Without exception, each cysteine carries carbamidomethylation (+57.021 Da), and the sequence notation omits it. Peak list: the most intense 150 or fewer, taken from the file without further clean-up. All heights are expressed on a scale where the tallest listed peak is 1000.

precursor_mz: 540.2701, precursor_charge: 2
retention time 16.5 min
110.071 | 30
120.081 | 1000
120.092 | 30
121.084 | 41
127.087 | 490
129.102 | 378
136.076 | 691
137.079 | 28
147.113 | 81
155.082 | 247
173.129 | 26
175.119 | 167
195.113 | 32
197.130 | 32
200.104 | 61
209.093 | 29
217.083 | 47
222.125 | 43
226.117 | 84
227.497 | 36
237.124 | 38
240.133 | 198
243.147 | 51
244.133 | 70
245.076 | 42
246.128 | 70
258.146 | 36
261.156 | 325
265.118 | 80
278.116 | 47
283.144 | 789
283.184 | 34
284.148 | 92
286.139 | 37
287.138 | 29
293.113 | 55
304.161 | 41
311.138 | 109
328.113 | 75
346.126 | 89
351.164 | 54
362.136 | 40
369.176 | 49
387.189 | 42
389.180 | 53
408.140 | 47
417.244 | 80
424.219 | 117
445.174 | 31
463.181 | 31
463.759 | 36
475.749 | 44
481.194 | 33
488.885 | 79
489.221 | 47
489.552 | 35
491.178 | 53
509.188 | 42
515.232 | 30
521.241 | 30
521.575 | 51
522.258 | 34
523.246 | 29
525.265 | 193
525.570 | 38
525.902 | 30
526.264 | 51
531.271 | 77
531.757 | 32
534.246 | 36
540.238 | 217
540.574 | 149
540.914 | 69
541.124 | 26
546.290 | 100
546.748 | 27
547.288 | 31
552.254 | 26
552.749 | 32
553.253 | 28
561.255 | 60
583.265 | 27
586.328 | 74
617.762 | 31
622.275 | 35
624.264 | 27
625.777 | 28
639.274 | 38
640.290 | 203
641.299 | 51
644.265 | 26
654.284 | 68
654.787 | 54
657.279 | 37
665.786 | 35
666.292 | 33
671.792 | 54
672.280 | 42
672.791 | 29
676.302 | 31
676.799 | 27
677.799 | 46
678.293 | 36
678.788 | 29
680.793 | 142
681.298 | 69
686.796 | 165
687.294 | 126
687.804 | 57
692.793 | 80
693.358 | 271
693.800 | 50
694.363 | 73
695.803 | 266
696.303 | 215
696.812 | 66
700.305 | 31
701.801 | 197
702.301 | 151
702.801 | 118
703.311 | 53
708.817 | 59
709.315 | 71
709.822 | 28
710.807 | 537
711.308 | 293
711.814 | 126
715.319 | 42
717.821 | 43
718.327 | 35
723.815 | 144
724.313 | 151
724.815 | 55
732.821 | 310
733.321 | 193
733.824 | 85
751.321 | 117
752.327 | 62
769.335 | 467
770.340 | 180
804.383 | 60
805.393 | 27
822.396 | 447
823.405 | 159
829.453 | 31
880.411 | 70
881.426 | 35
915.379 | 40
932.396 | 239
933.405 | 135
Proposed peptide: EKEFEIER (confident)
Mods: none
Chemical formula: C47H74N12O17
Calculated monoisotopic mass: 1078.5295 Da
Error: -3.6 ppm
Intensity explained: 19%
Cleavages seen: 7 of 7
Source protein: Desmoplakin (DSP, E1BKT9)
Residues: 1176-1183
Protein's organism: Bos taurus
Measured neutral mass: 1078.526 Da
Order not fixed by the main ion series: none
Ion assignments: imm. F (120.081); imm. F M+1 (121.084); y1 (175.119); b2-H2O (240.133); b2 (258.146); y2-NH3 (287.138); y2 (304.161); b3-H2O (369.176); b3 (387.189); y3 (417.244); y7^2+ (475.749); precursor-H2O^2+ (531.271); precursor-NH3^2+ (531.757); b4 (534.246); y4 (546.290); y4 M+1 (547.288); y5 (693.358); y5 M+1 (694.363); y6-H2O (804.383); y6-H2O M+1 (805.393); y6 (822.396); y6 M+1 (823.405)
Looks chimeric with: FYEDTYNK/2 at m/z 540.24, with y1 (147.113); y2 (261.156); b2 (311.138); y3 (424.219); y4 (525.265); y5 (640.290); y6 (769.335); y7 (932.396)

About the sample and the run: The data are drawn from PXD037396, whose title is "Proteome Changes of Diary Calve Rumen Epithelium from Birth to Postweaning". Species sampled: Bos taurus. The sample: strain: Holstein; material: rumen epithelium. The proteins underwent trypsin digestion. Fragmentation by HCD; spectra measured on Q Exactive HF.